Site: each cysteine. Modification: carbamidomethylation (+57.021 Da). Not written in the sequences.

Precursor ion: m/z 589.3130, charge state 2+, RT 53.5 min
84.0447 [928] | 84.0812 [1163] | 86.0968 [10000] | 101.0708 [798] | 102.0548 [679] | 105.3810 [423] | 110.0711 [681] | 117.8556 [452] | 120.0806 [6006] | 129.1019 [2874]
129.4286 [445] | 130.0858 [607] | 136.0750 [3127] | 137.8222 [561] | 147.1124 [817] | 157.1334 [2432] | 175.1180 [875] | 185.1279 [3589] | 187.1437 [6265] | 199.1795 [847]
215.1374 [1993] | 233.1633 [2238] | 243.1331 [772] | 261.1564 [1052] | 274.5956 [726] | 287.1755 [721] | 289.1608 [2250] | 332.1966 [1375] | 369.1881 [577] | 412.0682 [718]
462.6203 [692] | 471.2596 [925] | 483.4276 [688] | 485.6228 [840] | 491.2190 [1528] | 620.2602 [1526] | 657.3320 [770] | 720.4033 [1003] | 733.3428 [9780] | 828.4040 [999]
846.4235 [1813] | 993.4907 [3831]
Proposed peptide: AIFIIESDNR (almost certain)
Formula: C52H84N14O17
Calculated monoisotopic mass: 1176.6139 Da
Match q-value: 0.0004
Neutral mass: 1176.611 Da
Stretches of unproven order: A1-I2, S7-D8
Fragment ions:
84.0447 [928] (Imm-E-H2O) | 84.0812 [1163] (n/a) | 86.0968 [10000] (Imm-L/I) | 101.0708 [798] (n/a) | 102.0548 [679] (Imm-E) | 105.3810 [423] (n/a) | 110.0711 [681] (n/a) | 117.8556 [452] (n/a) | 120.0806 [6006] (Imm-F) | 129.1019 [2874] (n/a)
129.4286 [445] (n/a) | 130.0858 [607] (n/a) | 136.0750 [3127] (n/a) | 137.8222 [561] (n/a) | 147.1124 [817] (n/a) | 157.1334 [2432] (a2) | 175.1180 [875] (y1) | 185.1279 [3589] (b2) | 187.1437 [6265] (n/a) | 199.1795 [847] (n/a)
215.1374 [1993] (internal-IE-CO) | 233.1633 [2238] (internal-IF-CO) | 243.1331 [772] (internal-IE) | 261.1564 [1052] (internal-IF) | 274.5956 [726] (n/a) | 287.1755 [721] (n/a) | 289.1608 [2250] (y2) | 332.1966 [1375] (b3) | 369.1881 [577] (n/a) | 412.0682 [718] (n/a)
462.6203 [692] (n/a) | 471.2596 [925] (n/a) | 483.4276 [688] (n/a) | 485.6228 [840] (n/a) | 491.2190 [1528] (y4) | 620.2602 [1526] (y5) | 657.3320 [770] (n/a) | 720.4033 [1003] (n/a) | 733.3428 [9780] (y6) | 828.4040 [999] (n/a)
846.4235 [1813] (y7) | 993.4907 [3831] (y8)

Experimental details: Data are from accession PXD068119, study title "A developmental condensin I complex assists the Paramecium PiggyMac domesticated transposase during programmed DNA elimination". The sample was prepared from Paramecium tetraurelia. Proximity-labelled proteins separated in gel; plugs destained, reduced (DTT), alkylated (IAA), trypsin digested, ZipTip desalted; nano-LC C18 98-min gradient on Q Exactive Plus, positive mode, Top20 HCD DDA. Digested with trypsin.